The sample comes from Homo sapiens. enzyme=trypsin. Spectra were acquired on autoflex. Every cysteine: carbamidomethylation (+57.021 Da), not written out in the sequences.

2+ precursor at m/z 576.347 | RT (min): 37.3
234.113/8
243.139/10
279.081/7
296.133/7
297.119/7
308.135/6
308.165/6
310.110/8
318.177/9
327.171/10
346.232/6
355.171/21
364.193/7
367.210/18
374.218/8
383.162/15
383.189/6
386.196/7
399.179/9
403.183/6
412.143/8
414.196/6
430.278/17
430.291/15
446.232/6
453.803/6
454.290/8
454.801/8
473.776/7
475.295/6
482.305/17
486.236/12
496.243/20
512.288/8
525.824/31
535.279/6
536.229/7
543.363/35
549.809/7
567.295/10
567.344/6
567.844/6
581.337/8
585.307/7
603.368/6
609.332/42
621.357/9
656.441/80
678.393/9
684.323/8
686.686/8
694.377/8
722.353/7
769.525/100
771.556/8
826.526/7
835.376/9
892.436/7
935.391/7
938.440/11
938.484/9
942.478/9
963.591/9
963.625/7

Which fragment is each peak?
430.28 = y4 | 543.36 = y5 | 656.44 = y6 | 769.53 = y7 | 453.80 = y8^2+ | 963.63 = y9 | 482.31 = y9^2+ | 525.82 = y10^2+ | 383.16 = b4 | 496.24 = b5 | 609.33 = b6 | 355.17 = a4 | 581.34 = a6 | 567.34 = precursor-18^2+ | 567.84 = precursor-17^2+

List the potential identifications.
TSGHLLLGVVR [confident, 99%]

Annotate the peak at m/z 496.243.
Identity of m/z 496.243: b5 - the first 5 residues (TSGHL), charge 1+.

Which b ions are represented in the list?
b4, b5 and b6.

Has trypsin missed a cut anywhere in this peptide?
The peptide contains none.

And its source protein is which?
Double-strand-break repair protein rad21-like protein 1 (RAD21L1, Q9H4I0), residues 55 to 65; it is shared, with other genes numbering 1.